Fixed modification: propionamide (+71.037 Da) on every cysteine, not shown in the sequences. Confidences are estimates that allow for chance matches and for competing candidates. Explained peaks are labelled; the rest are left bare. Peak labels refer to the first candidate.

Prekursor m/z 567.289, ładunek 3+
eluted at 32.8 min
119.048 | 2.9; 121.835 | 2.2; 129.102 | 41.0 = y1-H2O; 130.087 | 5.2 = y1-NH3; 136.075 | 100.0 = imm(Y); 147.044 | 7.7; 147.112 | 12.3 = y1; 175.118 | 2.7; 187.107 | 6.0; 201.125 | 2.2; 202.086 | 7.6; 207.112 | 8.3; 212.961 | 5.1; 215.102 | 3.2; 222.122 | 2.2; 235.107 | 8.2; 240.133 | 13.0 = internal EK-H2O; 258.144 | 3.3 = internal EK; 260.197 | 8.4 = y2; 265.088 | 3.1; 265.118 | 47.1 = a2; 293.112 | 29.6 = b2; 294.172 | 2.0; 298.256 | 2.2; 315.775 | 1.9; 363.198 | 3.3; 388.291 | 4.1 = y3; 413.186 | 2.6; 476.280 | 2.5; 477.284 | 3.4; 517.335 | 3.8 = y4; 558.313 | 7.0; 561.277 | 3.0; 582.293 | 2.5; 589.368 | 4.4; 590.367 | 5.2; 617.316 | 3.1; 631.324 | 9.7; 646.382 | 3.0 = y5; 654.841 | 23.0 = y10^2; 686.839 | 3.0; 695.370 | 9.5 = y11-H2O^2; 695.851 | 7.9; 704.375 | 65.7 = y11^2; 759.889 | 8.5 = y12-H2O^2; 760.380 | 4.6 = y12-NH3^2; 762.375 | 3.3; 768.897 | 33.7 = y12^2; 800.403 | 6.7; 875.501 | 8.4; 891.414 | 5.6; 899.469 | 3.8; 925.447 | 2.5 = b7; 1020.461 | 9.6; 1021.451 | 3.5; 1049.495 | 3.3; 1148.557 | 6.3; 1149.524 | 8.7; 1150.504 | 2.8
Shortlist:
#1 YEVFRTEEEEKIK 0.99
Formula: C76H118N18O26; Monoisotopic mass: 1698.8465 Da; Precursor neutral mass: 1698.845 Da; Order not fixed by the main ion series: F4-E7

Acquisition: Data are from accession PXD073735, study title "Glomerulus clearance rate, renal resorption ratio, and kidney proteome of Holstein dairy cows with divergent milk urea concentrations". The sample under study is from Bos taurus. Experimental condition: strain: German Holstein; material: kidney cortex and medulla; medium: total mixed ration, 15% crude protein. The digestion used trypsin. Instrument | Q Exactive HF.